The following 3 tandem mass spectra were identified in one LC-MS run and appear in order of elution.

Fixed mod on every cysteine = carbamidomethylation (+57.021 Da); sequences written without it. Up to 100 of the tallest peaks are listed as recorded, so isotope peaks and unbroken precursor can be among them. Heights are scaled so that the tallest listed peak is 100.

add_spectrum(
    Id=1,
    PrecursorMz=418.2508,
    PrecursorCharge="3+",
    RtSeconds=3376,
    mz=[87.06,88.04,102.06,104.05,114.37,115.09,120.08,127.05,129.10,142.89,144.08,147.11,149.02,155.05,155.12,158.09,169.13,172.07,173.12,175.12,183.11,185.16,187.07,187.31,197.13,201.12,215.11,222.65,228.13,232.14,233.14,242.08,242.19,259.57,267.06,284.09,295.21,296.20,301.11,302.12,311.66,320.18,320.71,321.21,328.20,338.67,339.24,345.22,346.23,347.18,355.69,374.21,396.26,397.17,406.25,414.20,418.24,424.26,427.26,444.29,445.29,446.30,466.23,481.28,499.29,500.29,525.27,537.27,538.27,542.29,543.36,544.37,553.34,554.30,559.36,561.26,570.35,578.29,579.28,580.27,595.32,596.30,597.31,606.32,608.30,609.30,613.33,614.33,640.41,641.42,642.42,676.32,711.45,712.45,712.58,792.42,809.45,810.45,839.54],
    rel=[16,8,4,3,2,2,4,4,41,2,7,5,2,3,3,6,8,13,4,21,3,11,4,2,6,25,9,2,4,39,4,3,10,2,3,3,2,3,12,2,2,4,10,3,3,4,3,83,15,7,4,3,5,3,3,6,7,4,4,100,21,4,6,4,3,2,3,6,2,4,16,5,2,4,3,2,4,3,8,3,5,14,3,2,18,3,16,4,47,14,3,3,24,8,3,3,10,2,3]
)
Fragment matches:
mz,ion
444.29,y_4
345.22,y_3
640.41,y_6
232.14,y_2
711.45,y_7
445.29,y_4 iso1
175.12,y_1
87.06,a_1
543.36,y_5
613.33,b_6
346.23,y_3 iso1
641.42,y_6 iso1
596.30,b_6-17
172.07,b_2
301.11,b_3
242.19,internal LK
320.71,y_6^2+
809.45,b_8
215.11,y_2-17
712.45,y_7 iso1
169.13,internal PV-28
144.08,a_2
347.18,b_7-17^2+
158.09,y_1-17
197.13,internal PV
414.20,b_4
595.32,b_6-18
544.37,y_5 iso1
396.26,internal KAPV
233.14,y_2 iso1
614.33,b_6 iso1
173.12,y_3^2+
102.06,imm(E)
446.30,y_4 iso2
187.07,internal GE
542.29,b_5
355.69,b_7^2+
427.26,y_4-17
328.20,y_3-17
839.54,y_8
525.27,b_5-17
397.17,b_4-17
284.09,b_3-17
597.31,b_6-17 iso1
296.20,internal PVV
792.42,b_8-17
321.21,y_6^2+ iso1
155.05,b_2-17
222.65,y_4^2+
302.12,b_3 iso1
810.45,b_8 iso1
First choice: NGELKAPVVIGR
Match confidence: 99%
Protein: Urocanate hydratase (hutU, A0ABM5M2R1)
Location: 427-438
Neutral mass: 1251.731 Da

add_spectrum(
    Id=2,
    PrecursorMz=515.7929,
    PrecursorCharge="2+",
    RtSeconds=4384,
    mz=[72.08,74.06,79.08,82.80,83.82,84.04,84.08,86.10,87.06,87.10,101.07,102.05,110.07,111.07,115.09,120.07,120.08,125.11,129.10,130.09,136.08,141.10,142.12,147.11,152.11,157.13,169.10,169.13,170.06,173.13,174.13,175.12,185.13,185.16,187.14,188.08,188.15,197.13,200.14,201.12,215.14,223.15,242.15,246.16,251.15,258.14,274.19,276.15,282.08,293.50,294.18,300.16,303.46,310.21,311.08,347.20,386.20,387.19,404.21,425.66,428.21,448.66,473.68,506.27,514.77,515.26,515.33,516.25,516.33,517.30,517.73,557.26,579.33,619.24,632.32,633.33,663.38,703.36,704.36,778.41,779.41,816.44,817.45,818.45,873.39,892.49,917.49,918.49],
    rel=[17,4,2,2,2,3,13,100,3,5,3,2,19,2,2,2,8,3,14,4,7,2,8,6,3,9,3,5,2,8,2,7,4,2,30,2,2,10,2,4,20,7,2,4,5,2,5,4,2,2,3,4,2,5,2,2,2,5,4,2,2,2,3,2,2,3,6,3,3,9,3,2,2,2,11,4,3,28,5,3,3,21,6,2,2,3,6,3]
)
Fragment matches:
mz,ion
86.10,imm(L/I)
187.14,a_2
703.36,y_6
816.44,y_7
215.14,b_2
129.10,y_1-18
84.08,imm(K-17)
632.32,y_5
197.13,b_2-18
157.13,internal IA-28
917.49,y_8
147.11,y_1
817.45,y_7 iso1
704.36,y_6 iso1
310.21,b_3-18
87.10,imm(L/I) iso1
387.19,y_3-17
300.16,internal IAD
633.33,y_5 iso1
185.13,internal IA
74.06,imm(T)
404.21,y_3
276.15,y_2
130.09,y_1-17
84.04,imm(E-18)
918.49,y_8 iso1
101.07,imm(Q)
386.20,y_3-18
102.05,imm(E)
258.14,y_2-18
242.15,internal LQ
818.45,y_7 iso2
428.21,internal ADLQ
188.15,a_2 iso1
First choice: LTIADLQEK
Match confidence: 99%
Protein: UDP-N-acetylmuramate--L-alanine ligase (murC, A0ABM5LZY5)
Location: 381-389
Neutral mass: 1029.571 Da

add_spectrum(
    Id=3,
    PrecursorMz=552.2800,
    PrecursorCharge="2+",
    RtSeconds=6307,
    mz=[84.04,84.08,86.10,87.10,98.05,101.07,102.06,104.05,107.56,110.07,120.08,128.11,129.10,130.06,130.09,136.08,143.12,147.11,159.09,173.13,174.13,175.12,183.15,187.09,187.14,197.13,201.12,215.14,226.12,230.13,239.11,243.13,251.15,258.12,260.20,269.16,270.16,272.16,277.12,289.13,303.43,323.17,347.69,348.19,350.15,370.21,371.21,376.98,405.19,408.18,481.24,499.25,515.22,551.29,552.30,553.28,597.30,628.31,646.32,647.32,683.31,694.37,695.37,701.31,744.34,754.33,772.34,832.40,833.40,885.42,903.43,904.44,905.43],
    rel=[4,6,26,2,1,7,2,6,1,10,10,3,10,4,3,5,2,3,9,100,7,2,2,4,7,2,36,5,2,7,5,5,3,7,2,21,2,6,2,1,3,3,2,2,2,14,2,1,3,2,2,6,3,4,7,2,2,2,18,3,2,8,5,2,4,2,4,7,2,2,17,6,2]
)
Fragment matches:
mz,ion
173.13,a_2
201.12,b_2
86.10,imm(L/I)
269.16,y_2
646.32,y_5
903.43,y_7
370.21,y_3
120.08,imm(F)
110.07,imm(H)
159.09,imm(W)
258.12,internal AW
832.40,y_6
174.13,a_2 iso1
230.13,internal AW-28
904.44,y_7 iso1
272.16,b_3
499.25,y_4
239.11,internal TH
84.04,imm(E-18)
251.15,y_2-18
647.32,y_5 iso1
405.19,internal AWF
481.24,y_4-18
833.40,y_6 iso1
102.06,imm(E)
277.12,internal FE
87.10,imm(L/I) iso1
270.16,y_2 iso1
885.42,y_7-18
371.21,y_3 iso1
628.31,y_5-18
First choice: TVAWFETHL
Match confidence: 99%
Protein: Hydrolase (BATR1942_03200, A0ABM5LUK3)
Location: 247-255
Neutral mass: 1102.545 Da

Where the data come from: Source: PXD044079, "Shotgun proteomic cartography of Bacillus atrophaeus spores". Derived from Bacillus atrophaeus ATCC 9372. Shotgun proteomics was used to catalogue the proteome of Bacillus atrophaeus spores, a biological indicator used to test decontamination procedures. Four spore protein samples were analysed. Sample details: strain: ATCC 9372; material: spores; extract: SDS-PAGE single band, trypsin digest. The sample was digested using trypsin. Measurements were performed with Q Exactive HF as the instrument.